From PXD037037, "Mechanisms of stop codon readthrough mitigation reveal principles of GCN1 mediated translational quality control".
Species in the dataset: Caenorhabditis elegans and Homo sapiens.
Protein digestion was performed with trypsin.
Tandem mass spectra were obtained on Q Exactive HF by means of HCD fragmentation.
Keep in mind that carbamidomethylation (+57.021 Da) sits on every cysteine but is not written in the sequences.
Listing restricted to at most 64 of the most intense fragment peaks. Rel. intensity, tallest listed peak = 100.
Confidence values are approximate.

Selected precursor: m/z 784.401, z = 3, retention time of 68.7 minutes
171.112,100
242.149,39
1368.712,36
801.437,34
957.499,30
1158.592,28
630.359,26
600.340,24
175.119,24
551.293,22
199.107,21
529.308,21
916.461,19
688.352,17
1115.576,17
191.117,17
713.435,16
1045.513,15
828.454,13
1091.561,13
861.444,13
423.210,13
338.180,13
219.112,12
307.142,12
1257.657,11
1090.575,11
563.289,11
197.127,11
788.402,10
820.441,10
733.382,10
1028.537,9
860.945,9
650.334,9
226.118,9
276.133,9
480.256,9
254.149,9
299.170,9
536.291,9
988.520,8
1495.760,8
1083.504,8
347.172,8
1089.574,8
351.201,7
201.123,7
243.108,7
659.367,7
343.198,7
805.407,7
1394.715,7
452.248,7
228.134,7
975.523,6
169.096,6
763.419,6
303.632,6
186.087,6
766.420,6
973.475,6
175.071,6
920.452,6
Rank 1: AVAFQNPQTHVIEN(deam)LHAAAYR [high, 99%]
Mods: deamidation on N14 | Formula: C105H159N31O31 | Cleavages seen: 15 of 20 | Residues whose order the peaks leave open: A1-V2, F4-N6, P7-Q8
Interpreted peaks: 171.112: b2, 175.119: y1, 242.149: b3, 338.180: y2, 347.172: AFQ internal, 480.256: y4, 551.293: y5, 563.289: PQTHV internal, 688.352: y6, 801.437: y7, 860.945: y15++, 861.444: y15++ M+1, 916.461: y8, 973.475: y17-NH3++, 1045.513: y9, 1158.592: y10, 1257.657: y11, 1394.715: y12, 1495.760: y13